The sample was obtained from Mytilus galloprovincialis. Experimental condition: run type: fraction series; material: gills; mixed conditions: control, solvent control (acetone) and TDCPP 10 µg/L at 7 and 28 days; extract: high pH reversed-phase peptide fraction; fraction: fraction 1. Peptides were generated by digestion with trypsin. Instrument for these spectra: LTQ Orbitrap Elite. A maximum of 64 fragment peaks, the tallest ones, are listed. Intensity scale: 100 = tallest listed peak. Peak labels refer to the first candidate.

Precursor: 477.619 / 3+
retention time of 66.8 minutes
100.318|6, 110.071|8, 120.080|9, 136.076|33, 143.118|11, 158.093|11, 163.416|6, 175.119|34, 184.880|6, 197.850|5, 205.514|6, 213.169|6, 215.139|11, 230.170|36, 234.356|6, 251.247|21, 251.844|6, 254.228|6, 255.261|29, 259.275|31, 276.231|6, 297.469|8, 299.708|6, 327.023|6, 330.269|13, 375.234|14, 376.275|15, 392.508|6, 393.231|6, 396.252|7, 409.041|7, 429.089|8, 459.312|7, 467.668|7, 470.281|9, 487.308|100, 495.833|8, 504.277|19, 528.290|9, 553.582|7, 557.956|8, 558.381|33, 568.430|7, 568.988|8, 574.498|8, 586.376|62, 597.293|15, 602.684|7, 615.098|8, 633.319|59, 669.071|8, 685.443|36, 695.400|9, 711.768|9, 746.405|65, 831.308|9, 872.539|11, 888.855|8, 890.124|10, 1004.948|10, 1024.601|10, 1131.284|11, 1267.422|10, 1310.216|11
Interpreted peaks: 175.119: y(1), 375.234: y(3), 504.277: y(4), 633.319: y(5), 746.405: y(6), 487.308: b(2), 586.376: b(3), 685.443: b(4), 158.093: y(1)-NH3, 528.290: y(9)-H2O^2, 470.281: b(2)-NH3, 330.269: a(1), 459.312: a(2), 558.381: a(3), 230.170: intact tag
Ranking:
  K(+229.16)EVVIEETVR (prob. 98%)
Mods: a TMT 6/10/11-plex tag on K1 | Share of listed intensity explained: 52% | Backbone bonds with an ion: 7 of 9 | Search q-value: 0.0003